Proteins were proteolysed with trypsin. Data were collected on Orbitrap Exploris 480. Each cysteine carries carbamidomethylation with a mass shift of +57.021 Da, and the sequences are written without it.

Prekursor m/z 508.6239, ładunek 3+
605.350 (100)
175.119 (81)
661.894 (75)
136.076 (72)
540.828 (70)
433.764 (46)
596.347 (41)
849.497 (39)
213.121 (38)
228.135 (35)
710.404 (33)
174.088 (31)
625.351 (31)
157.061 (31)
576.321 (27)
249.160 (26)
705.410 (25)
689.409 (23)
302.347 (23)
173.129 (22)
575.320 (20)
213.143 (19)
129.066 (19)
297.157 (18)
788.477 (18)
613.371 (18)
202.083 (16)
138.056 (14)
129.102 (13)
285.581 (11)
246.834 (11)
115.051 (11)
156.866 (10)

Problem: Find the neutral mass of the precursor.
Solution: It comes to 1522.850 Da, via (m/z − 1.00728) × 3.

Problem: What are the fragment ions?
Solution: 175.12 -> y(1) +R | 613.37 -> y(5) | 433.76 -> y(7)++ +PR | 540.83 -> y(9)++ +TI | 605.35 -> y(10)++ +E | 661.89 -> y(11)++ +L | 705.41 -> y(12)++ +S | 202.08 -> b(2) +NS | 596.35 -> y(5)-NH3 | 849.50 -> y(7)-NH3 | 297.16 -> b(3)-H2O | 174.09 -> a(2)

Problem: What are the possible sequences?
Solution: NSLETIPRPLLDR (99%)

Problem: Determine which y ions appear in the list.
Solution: y1, y5, y7, y9, y10, y11 and y12.

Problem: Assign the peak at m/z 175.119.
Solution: m/z 175.119, ion y(1), the last residue (R), charge 1+.

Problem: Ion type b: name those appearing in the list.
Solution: b2.

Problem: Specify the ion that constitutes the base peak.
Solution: It is y(10)++ at m/z 605.350: the last 10 residues (ETIPRPLLDR), charge 2+.